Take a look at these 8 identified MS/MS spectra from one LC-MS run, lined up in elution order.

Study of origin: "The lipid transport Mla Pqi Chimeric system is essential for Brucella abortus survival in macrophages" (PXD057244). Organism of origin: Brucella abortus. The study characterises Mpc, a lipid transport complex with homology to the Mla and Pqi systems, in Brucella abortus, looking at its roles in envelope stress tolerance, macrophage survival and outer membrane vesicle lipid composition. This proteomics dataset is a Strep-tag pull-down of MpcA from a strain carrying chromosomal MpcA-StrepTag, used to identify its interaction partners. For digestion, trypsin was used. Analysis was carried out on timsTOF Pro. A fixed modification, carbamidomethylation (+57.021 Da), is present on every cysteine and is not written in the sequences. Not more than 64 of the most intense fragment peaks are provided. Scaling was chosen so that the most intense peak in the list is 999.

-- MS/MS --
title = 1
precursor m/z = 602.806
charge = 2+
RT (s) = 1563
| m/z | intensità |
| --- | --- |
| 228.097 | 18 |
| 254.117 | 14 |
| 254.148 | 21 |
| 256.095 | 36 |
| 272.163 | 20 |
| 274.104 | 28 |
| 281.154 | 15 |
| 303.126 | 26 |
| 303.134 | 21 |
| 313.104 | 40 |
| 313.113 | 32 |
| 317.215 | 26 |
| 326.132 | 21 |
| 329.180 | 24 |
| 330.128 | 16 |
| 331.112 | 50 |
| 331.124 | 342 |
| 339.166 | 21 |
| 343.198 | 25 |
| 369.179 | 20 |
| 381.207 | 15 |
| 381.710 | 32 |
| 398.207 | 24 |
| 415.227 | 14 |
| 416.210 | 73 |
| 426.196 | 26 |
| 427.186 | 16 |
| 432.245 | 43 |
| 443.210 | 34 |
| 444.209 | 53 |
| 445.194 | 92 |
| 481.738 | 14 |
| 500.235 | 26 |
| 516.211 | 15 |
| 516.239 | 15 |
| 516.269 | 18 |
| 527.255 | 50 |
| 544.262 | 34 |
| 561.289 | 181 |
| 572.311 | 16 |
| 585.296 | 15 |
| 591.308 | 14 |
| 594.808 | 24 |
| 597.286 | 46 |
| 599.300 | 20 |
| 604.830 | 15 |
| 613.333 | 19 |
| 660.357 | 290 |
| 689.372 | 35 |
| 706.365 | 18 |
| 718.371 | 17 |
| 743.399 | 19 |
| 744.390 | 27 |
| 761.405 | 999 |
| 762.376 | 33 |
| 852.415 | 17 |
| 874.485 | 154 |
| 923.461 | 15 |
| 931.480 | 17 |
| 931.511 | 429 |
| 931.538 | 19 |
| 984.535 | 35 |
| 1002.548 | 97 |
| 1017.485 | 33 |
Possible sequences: {"DSAGITVEDVAK": 0.99}
Matched peaks: 254.148 int. GIT-H2O, 256.095 b3-H2O, 272.163 int. GIT, 274.104 b3, 313.113 b4-H2O, 317.215 y3, 329.180 int. SAGI, 331.124 b4, 343.198 int. AGIT, 381.207 y7 2+, 426.196 b5-H2O, 432.245 y4, 444.209 b5, 445.194 int. TVED, 544.262 y5-NH3, 561.289 y5, 660.357 y6, 743.399 y7-H2O, 761.405 y7, 874.485 y8, 931.511 y9, 984.535 y10-H2O, 1002.548 y10

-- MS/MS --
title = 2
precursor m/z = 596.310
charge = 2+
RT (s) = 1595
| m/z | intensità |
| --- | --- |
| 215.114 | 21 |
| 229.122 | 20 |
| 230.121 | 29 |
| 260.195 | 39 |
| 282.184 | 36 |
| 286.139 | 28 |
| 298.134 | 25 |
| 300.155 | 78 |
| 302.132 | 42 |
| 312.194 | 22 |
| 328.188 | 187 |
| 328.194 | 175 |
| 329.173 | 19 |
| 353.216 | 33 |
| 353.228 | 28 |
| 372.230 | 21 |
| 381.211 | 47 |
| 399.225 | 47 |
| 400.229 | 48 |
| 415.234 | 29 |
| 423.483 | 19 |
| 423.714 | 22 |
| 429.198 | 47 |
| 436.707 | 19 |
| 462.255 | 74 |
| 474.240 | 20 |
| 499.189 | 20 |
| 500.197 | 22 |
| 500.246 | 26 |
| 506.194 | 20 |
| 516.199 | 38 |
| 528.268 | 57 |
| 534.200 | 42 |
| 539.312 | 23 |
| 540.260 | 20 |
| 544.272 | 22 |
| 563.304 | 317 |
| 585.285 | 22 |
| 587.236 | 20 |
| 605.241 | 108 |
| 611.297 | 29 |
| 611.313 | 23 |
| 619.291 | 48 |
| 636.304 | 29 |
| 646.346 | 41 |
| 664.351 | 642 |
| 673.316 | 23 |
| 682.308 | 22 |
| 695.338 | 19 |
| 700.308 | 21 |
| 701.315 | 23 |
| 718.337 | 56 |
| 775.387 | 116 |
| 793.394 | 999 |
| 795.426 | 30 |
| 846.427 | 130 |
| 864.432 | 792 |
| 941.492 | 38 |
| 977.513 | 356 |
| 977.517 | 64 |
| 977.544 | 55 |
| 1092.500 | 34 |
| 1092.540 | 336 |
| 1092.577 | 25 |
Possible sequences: {"VDLAETTSDLK": 0.99}
Matched peaks: 260.195 y2, 300.155 int. DLA, 302.132 int. AET, 328.188 b3, 381.211 b4-H2O, 399.225 b4, 423.714 y8-H2O 2+, 429.198 int. DLAE, 462.255 y4, 528.268 b5, 563.304 y5, 611.297 b6-H2O, 646.346 y6-H2O, 664.351 y6, 775.387 y7-H2O, 793.394 y7, 846.427 y8-H2O, 864.432 y8, 977.513 y9, 1092.540 y10

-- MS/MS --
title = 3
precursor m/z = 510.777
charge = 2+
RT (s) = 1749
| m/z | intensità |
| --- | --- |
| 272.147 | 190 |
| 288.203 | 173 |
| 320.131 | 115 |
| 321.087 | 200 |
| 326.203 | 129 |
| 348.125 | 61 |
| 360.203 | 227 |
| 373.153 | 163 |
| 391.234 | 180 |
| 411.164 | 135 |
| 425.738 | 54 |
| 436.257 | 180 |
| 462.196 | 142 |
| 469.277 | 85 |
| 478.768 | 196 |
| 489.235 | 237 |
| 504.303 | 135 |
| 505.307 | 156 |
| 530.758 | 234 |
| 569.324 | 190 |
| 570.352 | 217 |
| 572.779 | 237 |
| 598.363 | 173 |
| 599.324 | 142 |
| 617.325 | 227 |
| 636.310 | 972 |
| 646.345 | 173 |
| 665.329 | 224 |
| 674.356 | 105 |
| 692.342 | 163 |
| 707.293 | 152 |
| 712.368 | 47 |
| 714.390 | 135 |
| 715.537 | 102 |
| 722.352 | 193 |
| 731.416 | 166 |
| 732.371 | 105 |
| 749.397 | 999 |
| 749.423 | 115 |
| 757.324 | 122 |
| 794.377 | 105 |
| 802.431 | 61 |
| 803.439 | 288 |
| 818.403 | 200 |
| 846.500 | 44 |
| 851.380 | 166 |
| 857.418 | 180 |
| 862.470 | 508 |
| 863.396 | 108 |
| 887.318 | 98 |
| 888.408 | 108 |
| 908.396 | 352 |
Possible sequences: {"SAILFENAR": 0.99}
Matched peaks: 360.203 y3, 462.196 int. FENA, 489.235 y4, 636.310 y5, 732.371 y6-NH3, 749.397 y6, 862.470 y7

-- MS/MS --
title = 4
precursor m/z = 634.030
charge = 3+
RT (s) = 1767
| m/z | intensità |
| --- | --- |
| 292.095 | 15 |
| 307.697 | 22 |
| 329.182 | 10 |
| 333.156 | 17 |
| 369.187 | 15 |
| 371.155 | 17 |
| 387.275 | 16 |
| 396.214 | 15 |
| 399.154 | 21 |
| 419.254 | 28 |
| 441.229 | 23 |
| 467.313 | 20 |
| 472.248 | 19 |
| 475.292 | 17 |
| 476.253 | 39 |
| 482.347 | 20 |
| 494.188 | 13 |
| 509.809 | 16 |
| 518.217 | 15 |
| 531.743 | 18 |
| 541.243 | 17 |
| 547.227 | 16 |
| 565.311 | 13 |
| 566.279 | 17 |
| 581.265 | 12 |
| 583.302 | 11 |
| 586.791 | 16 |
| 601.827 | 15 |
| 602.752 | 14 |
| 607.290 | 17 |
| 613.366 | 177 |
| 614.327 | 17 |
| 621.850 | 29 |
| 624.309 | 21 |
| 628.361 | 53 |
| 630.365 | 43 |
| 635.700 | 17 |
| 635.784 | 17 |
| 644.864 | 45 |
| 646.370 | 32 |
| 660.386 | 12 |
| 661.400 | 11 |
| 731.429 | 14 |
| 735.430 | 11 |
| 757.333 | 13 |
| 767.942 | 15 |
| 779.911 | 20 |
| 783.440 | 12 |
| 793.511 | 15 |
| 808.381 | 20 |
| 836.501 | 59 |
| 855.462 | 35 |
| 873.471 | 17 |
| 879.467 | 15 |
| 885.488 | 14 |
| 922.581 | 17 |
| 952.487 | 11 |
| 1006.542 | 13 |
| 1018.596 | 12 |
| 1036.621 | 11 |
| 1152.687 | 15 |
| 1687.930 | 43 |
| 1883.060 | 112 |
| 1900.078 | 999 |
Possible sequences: {"LVLRPQEISNHPEVIR": 0.90}
Matched peaks: 387.275 y3, 475.292 b8 2+, 476.253 y8 2+, 482.347 b4, 509.809 b9-H2O 2+, 613.366 y5, 628.361 precursor-NH3 3+, 836.501 b7, 885.488 y15-NH3 2+, 1018.596 b9-H2O, 1036.621 b9, 1687.930 y14, 1900.078 precursor

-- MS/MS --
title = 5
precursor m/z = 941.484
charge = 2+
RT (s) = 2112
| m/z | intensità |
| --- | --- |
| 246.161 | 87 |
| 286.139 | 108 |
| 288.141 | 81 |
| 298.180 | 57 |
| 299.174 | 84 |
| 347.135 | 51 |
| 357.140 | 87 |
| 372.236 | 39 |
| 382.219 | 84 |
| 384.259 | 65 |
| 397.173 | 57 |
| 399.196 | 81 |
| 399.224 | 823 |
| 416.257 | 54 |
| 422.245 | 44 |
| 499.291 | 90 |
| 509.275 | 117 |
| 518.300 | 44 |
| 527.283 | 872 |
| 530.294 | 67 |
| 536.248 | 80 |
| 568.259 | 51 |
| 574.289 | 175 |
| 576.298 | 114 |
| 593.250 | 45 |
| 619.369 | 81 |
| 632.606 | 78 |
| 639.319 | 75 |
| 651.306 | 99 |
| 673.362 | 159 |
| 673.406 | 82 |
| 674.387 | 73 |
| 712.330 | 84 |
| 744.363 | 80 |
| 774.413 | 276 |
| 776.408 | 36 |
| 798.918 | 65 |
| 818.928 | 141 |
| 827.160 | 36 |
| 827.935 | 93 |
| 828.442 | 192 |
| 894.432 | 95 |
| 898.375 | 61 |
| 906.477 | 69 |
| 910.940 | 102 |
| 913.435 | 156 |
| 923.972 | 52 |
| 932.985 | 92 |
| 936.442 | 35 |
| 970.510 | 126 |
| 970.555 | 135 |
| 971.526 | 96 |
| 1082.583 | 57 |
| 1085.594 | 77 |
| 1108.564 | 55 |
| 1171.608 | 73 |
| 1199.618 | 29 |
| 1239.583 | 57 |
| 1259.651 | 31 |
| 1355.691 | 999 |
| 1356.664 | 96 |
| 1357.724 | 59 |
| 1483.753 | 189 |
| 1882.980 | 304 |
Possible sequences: {"DLGLQPSSNPVTVDNVAR": 0.90}
Matched peaks: 286.139 b3, 299.174 int. GLQ, 399.224 b4, 499.291 a5, 509.275 b5-H2O, 527.283 b5, 574.289 y5, 673.362 y6, 774.413 y7, 798.918 y15 2+, 894.432 b9-H2O, 1108.564 b11, 1171.608 y11, 1355.691 y13, 1483.753 y14

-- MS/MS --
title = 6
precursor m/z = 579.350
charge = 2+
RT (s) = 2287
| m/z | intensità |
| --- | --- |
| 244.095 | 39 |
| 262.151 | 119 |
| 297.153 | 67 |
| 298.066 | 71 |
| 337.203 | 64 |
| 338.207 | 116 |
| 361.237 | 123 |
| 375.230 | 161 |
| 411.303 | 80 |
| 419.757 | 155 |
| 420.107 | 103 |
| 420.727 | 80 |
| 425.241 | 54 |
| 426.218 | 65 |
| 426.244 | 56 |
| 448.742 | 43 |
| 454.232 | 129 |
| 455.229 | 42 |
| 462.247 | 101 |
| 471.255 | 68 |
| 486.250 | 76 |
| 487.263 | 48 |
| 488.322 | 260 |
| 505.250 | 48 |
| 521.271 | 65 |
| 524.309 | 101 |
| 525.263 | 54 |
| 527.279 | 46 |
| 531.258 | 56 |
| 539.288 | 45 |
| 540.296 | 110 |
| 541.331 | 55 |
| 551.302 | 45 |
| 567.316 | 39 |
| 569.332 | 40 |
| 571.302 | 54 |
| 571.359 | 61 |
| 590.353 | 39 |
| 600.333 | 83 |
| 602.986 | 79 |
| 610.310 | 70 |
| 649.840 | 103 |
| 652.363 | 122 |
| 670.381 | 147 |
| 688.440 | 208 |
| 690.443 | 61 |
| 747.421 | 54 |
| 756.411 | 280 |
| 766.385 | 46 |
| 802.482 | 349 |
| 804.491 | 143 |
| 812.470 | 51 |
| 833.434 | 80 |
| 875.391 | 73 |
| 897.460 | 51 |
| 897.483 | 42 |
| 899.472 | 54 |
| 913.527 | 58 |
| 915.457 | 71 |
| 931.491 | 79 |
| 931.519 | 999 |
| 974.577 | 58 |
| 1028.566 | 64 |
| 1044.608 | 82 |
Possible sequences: {"LLENVTLLSR": 0.99}
Matched peaks: 244.095 int. EN, 262.151 y2, 338.207 b3-H2O, 488.322 y4, 569.332 b5, 571.359 y5-H2O, 652.363 b6-H2O, 670.381 b6, 688.440 y6, 802.482 y7, 931.519 y8, 1044.608 y9

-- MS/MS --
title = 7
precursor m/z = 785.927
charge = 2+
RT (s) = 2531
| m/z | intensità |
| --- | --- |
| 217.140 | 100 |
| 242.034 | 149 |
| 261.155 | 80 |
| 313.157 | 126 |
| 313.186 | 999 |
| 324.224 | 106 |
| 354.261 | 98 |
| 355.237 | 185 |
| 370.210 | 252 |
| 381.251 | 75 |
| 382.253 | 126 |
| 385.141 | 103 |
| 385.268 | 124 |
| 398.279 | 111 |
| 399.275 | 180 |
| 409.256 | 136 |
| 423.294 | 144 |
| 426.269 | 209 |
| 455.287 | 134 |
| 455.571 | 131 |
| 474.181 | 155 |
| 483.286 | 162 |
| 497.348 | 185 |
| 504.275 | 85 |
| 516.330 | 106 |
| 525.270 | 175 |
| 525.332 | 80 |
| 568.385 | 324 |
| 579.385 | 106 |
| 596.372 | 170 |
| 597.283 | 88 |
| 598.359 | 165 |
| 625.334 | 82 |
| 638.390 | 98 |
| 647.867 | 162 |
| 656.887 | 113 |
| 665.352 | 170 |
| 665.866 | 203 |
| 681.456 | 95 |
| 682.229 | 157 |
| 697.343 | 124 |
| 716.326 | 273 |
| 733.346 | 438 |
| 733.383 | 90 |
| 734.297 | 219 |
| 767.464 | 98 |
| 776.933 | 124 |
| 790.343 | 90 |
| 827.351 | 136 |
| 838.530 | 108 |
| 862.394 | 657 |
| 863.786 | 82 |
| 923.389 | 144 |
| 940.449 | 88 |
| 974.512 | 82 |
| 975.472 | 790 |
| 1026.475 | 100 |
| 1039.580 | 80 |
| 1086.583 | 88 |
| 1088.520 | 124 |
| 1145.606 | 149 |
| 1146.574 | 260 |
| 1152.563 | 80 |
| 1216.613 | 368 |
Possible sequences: {"GALIAGLIENSGVDNK": 0.99}
Matched peaks: 261.155 y2, 355.237 b4, 426.269 b5, 483.286 b6, 596.372 b7, 665.352 y13 2+, 716.326 y7-NH3, 733.346 y7, 862.394 y8, 975.472 y9, 1039.580 b11, 1216.613 y12

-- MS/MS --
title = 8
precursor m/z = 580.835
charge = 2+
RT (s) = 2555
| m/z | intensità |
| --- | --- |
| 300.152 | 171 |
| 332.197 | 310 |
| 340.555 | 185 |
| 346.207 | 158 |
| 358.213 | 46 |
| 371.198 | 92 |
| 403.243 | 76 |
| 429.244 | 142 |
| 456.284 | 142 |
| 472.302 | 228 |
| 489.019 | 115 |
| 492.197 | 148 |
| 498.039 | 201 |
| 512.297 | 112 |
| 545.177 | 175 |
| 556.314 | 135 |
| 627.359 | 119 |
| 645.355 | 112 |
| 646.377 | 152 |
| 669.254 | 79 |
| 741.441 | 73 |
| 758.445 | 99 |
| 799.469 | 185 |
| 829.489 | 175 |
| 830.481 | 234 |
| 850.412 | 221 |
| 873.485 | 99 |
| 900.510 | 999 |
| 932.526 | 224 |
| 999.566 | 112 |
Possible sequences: {"FLAALDLAAAGK": 0.90}
Matched peaks: 300.152 int. ALD, 332.197 b3, 346.207 y4, 645.355 y7, 758.445 y8, 829.489 y9, 900.510 y10